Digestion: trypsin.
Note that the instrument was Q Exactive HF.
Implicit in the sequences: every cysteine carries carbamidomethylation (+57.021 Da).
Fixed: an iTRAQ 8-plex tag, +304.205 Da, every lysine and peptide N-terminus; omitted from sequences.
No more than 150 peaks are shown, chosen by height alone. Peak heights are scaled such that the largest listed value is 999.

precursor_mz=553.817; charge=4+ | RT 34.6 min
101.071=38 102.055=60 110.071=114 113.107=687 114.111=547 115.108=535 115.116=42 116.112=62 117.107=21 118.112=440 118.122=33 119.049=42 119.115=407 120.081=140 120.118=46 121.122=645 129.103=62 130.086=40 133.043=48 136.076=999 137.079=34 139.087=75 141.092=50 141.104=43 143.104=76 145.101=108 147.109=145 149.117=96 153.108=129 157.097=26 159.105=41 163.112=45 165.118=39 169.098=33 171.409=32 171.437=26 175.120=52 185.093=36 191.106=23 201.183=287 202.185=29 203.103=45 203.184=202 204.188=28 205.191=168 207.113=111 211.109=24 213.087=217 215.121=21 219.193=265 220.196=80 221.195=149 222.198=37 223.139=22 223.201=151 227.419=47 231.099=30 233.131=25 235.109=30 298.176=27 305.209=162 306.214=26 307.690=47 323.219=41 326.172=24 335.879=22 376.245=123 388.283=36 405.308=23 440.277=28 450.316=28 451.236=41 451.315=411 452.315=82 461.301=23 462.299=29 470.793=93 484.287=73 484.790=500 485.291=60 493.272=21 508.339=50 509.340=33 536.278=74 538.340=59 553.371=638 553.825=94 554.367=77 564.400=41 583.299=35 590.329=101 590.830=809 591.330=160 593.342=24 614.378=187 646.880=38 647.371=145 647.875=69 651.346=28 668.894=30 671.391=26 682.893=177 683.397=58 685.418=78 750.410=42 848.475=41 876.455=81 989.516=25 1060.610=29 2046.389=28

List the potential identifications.
ACKPDIAYAYK (confidence 0.99)

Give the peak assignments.
ion	m/z
tag reporter	113.11
tag reporter	114.11
tag reporter	115.11
tag reporter	115.12
tag reporter	116.11
tag reporter	117.11
tag reporter	118.11
tag reporter	118.12
tag reporter	119.12
tag reporter	120.12
tag reporter	121.12
immonium C(cam)	133.04
immonium Y	136.08
immonium Y M+1	137.08
int(PD-CO)	185.09
int(PD)	213.09
whole tag	305.21
whole tag M+1	306.21
y2 2+	307.69
b1	376.25
y1	451.32
y1 M+1	452.32
b3 2+	484.79
b3 2+ M+1	485.29
b2	536.28
b5 2+	590.83
b5 2+ M+1	591.33
y2	614.38
b6 2+	647.37
b6 2+ M+1	647.88
b7 2+	682.89
b7 2+ M+1	683.40
y3	685.42
y4	848.48